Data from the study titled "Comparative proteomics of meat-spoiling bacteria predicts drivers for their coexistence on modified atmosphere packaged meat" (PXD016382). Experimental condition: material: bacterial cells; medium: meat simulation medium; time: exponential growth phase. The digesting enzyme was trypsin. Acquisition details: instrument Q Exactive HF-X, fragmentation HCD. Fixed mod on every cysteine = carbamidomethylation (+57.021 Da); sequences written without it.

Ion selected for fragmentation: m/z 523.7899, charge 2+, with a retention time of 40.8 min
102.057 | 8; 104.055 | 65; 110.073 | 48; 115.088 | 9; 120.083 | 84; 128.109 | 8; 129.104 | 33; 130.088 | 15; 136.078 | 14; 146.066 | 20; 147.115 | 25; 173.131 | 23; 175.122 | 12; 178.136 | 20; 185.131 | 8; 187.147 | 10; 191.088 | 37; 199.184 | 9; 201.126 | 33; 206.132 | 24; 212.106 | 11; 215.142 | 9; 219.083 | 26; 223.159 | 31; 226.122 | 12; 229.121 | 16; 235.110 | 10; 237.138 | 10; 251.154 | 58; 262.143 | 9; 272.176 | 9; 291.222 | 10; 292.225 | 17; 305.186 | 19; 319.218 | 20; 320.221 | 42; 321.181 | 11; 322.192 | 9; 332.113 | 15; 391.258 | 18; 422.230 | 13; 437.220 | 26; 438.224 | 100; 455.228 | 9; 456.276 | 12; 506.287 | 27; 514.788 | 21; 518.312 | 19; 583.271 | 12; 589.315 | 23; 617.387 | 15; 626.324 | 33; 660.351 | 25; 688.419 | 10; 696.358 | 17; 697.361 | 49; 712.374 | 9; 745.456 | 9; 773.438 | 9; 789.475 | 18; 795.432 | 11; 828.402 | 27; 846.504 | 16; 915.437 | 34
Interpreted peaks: 175.122 (y1), 272.176 (y2), 518.312 (y4), 617.387 (y5), 688.419 (y6), 789.475 (y7), 514.788 (parent-H2O++), 102.057 (imm(E)), 120.083 (imm(F))
Shortlist:
  QETAVFVPR	0.90
Mods: none
Chemical formula: C47H75N13O14
Error: +9.2 ppm
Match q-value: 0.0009
Source protein: Uncharacterized protein (BTBSAS_210002, A0A1D2KLT0)
Residues: 94-102
Taxon: Brochothrix thermosphacta
Observed mass: 1045.565 Da
Residues the ladder does not order: Q1-E2, F6-V7
Probably co-isolated: MSMAGFTSSK, 2+, precursor 523.74. Ions: 147.115 (y1), 219.083 (b2), 321.181 (y3), 422.230 (y4), 626.324 (y6), 697.361 (y7), 828.402 (y8), 915.437 (y9)